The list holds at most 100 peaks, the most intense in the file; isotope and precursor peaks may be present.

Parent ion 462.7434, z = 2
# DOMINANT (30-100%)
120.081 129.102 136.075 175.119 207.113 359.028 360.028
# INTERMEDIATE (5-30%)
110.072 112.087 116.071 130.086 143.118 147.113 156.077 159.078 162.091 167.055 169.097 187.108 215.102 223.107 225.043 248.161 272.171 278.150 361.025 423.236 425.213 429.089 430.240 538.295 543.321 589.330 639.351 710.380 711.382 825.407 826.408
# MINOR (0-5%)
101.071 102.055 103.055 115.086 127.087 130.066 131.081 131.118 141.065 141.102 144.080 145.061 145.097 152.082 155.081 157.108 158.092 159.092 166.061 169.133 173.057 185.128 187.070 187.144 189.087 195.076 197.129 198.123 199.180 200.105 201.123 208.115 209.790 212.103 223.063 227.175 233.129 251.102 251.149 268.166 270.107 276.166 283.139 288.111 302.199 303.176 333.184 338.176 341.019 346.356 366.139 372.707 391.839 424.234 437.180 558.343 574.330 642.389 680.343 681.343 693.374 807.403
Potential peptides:
  VDATISYR, 99%
Monoisotopic mass: 923.4712 Da
Mass error: +1.1 ppm
Intensity explained: 24%
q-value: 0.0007
Organism: Phaeodactylum tricornutum
Neutral mass: 923.472 Da
Order not fixed by the main ion series: none
Matched peaks:
175.119,y1
136.075,imm Y
710.380,y6
215.102,b2
825.407,y7
538.295,y4
187.108,a2
826.408,y7 13C
711.382,y6 13C
425.213,y3
639.351,y5
112.087,imm R-NH3
158.092,y1-NH3
157.108,y1-H2O
807.403,y7-H2O
338.176,y2

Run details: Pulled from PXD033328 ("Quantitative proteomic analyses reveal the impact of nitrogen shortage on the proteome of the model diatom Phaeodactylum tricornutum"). Material from Phaeodactylum tricornutum was analysed. Experimental condition: strain: Pt1 CCMP2561; material: cells; time: 7 days. The enzyme used for digestion was trypsin. Measured on Q Exactive HF (HCD).